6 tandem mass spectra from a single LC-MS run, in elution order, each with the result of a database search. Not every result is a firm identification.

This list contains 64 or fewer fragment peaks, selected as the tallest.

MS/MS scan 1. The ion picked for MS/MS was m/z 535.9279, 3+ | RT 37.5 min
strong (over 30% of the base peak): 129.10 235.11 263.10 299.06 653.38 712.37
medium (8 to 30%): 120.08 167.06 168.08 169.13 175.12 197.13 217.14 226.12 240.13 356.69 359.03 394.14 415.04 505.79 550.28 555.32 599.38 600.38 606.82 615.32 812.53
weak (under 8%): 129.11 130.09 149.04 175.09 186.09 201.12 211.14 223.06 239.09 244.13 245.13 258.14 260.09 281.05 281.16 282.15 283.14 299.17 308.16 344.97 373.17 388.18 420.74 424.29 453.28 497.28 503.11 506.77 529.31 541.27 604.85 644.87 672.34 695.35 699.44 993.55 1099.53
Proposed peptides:
- DFMLSGDKPPNAASR	0.99
Labelled peaks: 120.08 (immonium F); 129.11 (immonium R); 175.12 (y1); 186.09 (internal NA); 201.12 (internal LS); 217.14 (internal ML-CO); 235.11 (a2); 240.13 (internal LSG-H2O); 244.13 (internal DK); 245.13 (internal ML); 258.14 (internal LSG); 260.09 (internal SGD); 263.10 (b2); 283.14 (internal PNA); 308.16 (y6^2); 356.69 (y7^2); 373.17 (internal LSGD); 388.18 (internal SGDK); 394.14 (b3); 420.74 (y8^2); 541.27 (y11-H2O^2); 550.28 (y11^2); 606.82 (y12^2); 615.32 (y6); 672.34 (y13^2); 695.35 (y7-NH3); 712.37 (y7)

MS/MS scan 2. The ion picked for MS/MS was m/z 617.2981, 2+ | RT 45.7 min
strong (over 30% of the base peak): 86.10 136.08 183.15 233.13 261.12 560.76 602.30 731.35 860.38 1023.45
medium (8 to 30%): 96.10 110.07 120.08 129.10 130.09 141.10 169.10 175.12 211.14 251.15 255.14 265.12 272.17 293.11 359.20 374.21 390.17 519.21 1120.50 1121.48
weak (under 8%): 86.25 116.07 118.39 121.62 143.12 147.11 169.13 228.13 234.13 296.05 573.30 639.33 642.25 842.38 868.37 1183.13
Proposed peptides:
- LPYEEGWSPR	0.99
Labelled peaks: 86.10 (immonium L/I); 136.08 (immonium Y); 175.12 (y1); 183.15 (a2); 211.14 (b2); 233.13 (internal PY-CO); 255.14 (y2-NH3); 261.12 (internal PY); 265.12 (internal YE-CO); 272.17 (y2); 293.11 (internal YE); 359.20 (y3); 374.21 (b3); 390.17 (internal PYE); 519.21 (internal PYEE); 560.76 (y9^2); 602.30 (y5); 731.35 (y6); 842.38 (y7-H2O); 860.38 (y7); 1023.45 (y8); 1120.50 (y9)

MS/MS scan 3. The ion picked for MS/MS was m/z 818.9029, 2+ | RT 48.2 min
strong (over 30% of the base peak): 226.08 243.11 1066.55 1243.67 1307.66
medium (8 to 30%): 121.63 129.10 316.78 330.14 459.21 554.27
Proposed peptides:
- NQSPGSPQLSIM[Oxidation]SFK	0.60
Labelled peaks: 129.10 (y1-H2O); 226.08 (b2-NH3); 243.11 (b2); 330.14 (b3); 1066.55 (y9); 1243.67 (y12-CH4SO); 1307.66 (y12)

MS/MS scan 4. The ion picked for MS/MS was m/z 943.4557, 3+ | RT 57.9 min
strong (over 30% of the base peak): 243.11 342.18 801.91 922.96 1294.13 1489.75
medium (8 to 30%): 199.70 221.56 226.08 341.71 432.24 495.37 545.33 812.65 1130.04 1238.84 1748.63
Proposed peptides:
- NQVNDENGLGGQIDEDDKQTILDAVK	0.90
Labelled peaks: 226.08 (b2-NH3); 243.11 (b2); 342.18 (b3); 432.24 (y4); 545.33 (y5); 801.91 (y14^2); 922.96 (y17^2); 1489.75 (y13)

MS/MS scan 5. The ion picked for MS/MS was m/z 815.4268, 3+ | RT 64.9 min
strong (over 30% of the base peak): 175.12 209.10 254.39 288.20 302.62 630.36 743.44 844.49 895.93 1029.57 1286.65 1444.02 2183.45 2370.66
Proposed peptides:
- SKALSSPSQELSAEGQTLVQDLR	0.90
Labelled peaks: 175.12 (y1); 288.20 (y2); 630.36 (y5); 743.44 (y6); 844.49 (y7); 1029.57 (y9); 1286.65 (b13)

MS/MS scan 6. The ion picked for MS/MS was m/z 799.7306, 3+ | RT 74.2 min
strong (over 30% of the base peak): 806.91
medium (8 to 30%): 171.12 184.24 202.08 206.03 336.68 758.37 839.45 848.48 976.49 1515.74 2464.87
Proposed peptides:
- NSTSNLPAPPLDDVHAAFVEFR	0.60
Labelled peaks: 202.08 (b2); 758.37 (y13^2); 806.91 (y14^2); 839.45 (y7); 976.49 (y8); 1515.74 (y13)

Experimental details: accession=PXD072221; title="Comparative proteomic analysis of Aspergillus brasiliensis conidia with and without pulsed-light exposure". The sample comes from Aspergillus brasiliensis CBS 101740. Shotgun proteomics compared Aspergillus brasiliensis conidia exposed to a high-fluence pulsed-light treatment (xenon lamp) with untreated conidia, to assess molecular alterations such as oxidative damage. Four biological replicates per condition, label-free. Conditions of this sample: strain: CBS 101740; material: conidia; treatment: pulsed light; dose: 1.24 J/cm2. The protein sample was treated with trypsin for digestion. Spectra were acquired on Q Exactive HF.